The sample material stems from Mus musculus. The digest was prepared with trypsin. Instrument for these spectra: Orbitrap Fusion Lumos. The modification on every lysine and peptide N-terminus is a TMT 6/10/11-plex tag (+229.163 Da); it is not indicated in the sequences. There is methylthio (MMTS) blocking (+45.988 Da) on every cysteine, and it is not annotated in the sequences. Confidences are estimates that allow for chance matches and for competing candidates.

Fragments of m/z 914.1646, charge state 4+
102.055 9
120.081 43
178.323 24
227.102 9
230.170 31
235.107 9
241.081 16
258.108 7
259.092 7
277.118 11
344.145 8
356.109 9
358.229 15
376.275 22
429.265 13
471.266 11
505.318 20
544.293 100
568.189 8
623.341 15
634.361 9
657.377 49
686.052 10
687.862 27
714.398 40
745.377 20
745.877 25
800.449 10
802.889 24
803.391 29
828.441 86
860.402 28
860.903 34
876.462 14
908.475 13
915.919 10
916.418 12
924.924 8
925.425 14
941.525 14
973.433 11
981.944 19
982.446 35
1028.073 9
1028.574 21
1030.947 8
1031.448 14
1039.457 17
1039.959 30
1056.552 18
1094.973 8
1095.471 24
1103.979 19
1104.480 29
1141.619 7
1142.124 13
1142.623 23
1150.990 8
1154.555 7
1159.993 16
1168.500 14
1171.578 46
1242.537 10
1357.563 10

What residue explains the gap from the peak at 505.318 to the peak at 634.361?
It works out to 129.043, which fits glutamate (E) (residue mass 129.043).

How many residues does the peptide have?
Number of residues: 27.

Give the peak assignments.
{"y1 +K": 376.275, "y2 +E": 505.318, "y3 +E": 634.361, "y5 +NQ": 876.462, "y8^2 +NRV": 623.341, "y9^2 +E": 687.862, "y10^2 +D": 745.377, "y11^2 +D": 802.889, "y12^2 +D": 860.402, "y13^2 +E": 924.924, "y14^2 +N": 981.944, "y15^2 +D": 1039.457, "y16^2 +E": 1103.979, "y17^2 +E": 1168.500, "b1 +Q": 358.229, "b2 +A": 429.265, "b3 +D": 544.293, "b4 +I": 657.377, "b5 +G": 714.398, "b6 +N": 828.441, "b7 +L": 941.525, "b8 +D": 1056.552, "b9 +D": 1171.578, "y13-18^2": 915.919, "y13-17^2": 916.418, "y14-17^2": 973.433, "y15-17^2": 1030.947, "y16-18^2": 1094.973, "y16-17^2": 1095.471, "y17-17^2": 1159.993, "b9-17": 1154.555, "a6": 800.449, "internal-EE-18": 241.081, "internal-QE": 258.108, "internal-EE": 259.092, "internal-FE": 277.118, "internal-LDD": 344.145, "imm E": 102.055, "imm F": 120.081, "cleaved tag": 230.170, "y10^2 M+1": 745.877, "y11^2 M+1": 803.391, "y12^2 M+1": 860.903, "y13^2 M+1": 925.425, "y14^2 M+1": 982.446, "y15-17^2 M+1": 1031.448, "y15^2 M+1": 1039.959, "y16^2 M+1": 1104.480}

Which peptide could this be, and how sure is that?
QADIGNLDDFEEDNEDDDENRVNQEEK
Match confidence: 0.99

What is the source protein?
EH domain-binding protein 1 (Ehbp1, Q69ZW3), residues 180 to 206.